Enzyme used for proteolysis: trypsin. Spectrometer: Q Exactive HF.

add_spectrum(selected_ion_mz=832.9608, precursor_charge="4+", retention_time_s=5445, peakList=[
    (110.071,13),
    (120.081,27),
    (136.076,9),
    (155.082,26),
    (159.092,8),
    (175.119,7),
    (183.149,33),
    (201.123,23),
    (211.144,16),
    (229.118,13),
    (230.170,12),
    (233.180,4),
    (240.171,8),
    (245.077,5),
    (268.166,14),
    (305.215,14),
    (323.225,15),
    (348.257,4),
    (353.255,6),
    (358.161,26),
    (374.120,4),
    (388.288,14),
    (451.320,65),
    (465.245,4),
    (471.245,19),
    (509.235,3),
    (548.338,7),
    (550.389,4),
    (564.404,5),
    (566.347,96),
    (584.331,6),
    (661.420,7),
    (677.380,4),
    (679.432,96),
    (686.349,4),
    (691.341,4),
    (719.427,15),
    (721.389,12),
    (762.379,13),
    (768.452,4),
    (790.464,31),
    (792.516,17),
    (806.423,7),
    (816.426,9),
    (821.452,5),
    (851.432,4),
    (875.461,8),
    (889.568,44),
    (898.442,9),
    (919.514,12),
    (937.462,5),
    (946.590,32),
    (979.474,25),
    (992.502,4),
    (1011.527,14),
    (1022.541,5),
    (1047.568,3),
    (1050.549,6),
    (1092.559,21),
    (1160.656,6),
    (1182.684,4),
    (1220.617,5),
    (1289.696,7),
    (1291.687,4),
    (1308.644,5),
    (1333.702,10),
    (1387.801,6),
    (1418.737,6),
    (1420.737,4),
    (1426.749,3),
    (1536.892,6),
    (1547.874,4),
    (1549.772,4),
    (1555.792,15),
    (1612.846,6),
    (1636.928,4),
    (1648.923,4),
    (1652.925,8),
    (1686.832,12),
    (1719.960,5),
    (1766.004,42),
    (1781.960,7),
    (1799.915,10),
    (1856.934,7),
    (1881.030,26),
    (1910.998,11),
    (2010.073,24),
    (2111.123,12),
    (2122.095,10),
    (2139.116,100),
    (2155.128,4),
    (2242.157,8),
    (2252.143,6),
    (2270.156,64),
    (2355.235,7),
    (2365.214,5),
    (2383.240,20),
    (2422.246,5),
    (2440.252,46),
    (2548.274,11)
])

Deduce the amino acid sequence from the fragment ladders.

A precursor at m/z 832.9608 with charge 4+ means a neutral mass of 3327.814 Da.

Starting from water plus a proton (19.018), the y series reads from the C-terminus:
y1 451.320: +432.302 = K(+304.21)
y2 566.347: +115.027 = D
y3 679.432: +113.085 = L/I
y4 792.516: +113.084 = L/I
y5 889.568: +97.052 = P
y6 946.590: +57.022 = G
Beyond the last y ion, up to the whole peptide (MH+): 2382.23 = an unassigned stretch

Reading from the N-terminal end, the b series starts at a proton (1.007):
b2 229.118: +228.111 = a gap (could be D + L/I, or E + V, or M + P, in either order)
b3 358.161: +129.043 = E
b4 471.245: +113.084 = L/I
b5 584.331: +113.086 = L/I
b6 721.389: +137.058 = H
b8 979.474: +258.085 = maybe E + E
b9 1092.559: +113.085 = L/I
b10 1220.617: +128.058 = Q
b11 1333.702: +113.085 = L/I
b12 1766.004: +432.302 = K(+304.21)
b13 1881.030: +115.026 = D
b14 2010.073: +129.043 = E
b15 2139.116: +129.043 = E
b16 2270.156: +131.040 = M
b17 2383.240: +113.084 = L/I
b18 2440.252: +57.012 = G

So far the sequence reads <228.111>ELLH<258.085>LQLK[TMTpro]DEEMLGPLLDK[TMTpro], with masses in place of the unread parts. Any L could be I.

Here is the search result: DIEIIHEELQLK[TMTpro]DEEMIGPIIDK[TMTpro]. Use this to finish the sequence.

DI accounts for the 228.111 gap (calc. 228.111).
EE accounts for the 258.085 gap (calc. 258.085).
The peptide's calculated mass is 3327.813 Da.

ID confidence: 99%
What each peak is:
2139.116  b15
566.347  y2
679.432  y3
451.320  y1
2270.156  b16
2440.252  b18
889.568  y5
1766.004  b12
183.149  PI-CO internal
946.590  y6
790.464  LK[TMTpro]DE internal
358.161  b3
1881.030  b13
155.082  GP internal
979.474  b8
2010.073  b14
201.123  a2
1092.559  b9
2383.240  b17
471.245  b4
792.516  y4
211.144  PI internal
268.166  IGP internal
305.215  cleaved tag
229.118  b2
110.071  imm. H
721.389  b6
2111.123  a15
1333.702  b11
2122.095  b15-NH3
2242.157  a16
2355.235  a17
548.338  y2-H2O
806.423  K[TMTpro]DEE internal
661.420  y3-H2O
2252.143  b16-H2O
584.331  b5
2365.214  b17-H2O
2422.246  b18-H2O
245.077  DE internal
1220.617  b10
374.120  DEE internal
677.380  K[TMTpro]DE internal
509.235  IHEE internal